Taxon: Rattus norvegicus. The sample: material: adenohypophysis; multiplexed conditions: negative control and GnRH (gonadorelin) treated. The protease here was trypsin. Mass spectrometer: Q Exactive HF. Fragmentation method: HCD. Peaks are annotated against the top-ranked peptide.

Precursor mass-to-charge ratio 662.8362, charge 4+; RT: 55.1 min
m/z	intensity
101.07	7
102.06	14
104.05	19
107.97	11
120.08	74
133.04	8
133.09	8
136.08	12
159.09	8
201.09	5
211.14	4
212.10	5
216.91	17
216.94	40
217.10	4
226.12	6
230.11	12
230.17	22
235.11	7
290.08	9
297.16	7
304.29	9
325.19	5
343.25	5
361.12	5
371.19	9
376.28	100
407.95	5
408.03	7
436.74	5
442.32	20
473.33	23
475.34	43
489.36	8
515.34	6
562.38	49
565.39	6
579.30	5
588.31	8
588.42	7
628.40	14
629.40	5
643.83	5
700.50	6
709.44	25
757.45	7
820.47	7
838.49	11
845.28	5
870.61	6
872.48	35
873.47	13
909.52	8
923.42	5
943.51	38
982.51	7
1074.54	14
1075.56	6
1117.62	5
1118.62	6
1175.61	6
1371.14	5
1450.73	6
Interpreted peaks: y1 = 376.28, y2 = 475.34, y3 = 562.38, y4 = 709.44, y5 = 838.49, y6 = 909.52, b1 = 343.25, b2 = 442.32, b3 = 628.40, b4 = 757.45, b5 = 872.48, b6 = 943.51, b7 = 1074.54, b8 = 1175.61, b10 = 1450.73, y5-18 = 820.47, int EA = 201.09, int TQ-18 = 212.10, int FS-18 = 217.10, int TQ = 230.11, int FS = 235.11, int C(cam)E = 290.08, int C(cam)EA = 361.12, Imm-Q = 101.07, Imm-E = 102.06, Imm-M = 104.05, Imm-F = 120.08, Imm-C(cam) = 133.04, Imm-W = 159.09, whole tag = 230.17
Proposed sequence: (tmt)-LVWEDAMTQFC(cam)EAEFSVK(tmt)
ID confidence: secure, 99%
Modified residues: a TMT 6/10/11-plex tag on the N-terminus, carbamidomethylation on C11 and a TMT 6/10/11-plex tag on K18; Molecular formula: C114[13C]8H184N24[15N]2O35S2; Theoretical neutral mass: 2647.3068 Da; Precursor error: +3.4 ppm; Backbone bonds with an ion: 15 of 17; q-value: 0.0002; Protein: Extracellular matrix protein 1 (Ecm1, Q62894); Residues: 257-274; Protein's organism: Rattus norvegicus; Order taken from the database: Q9-F10, C11-E12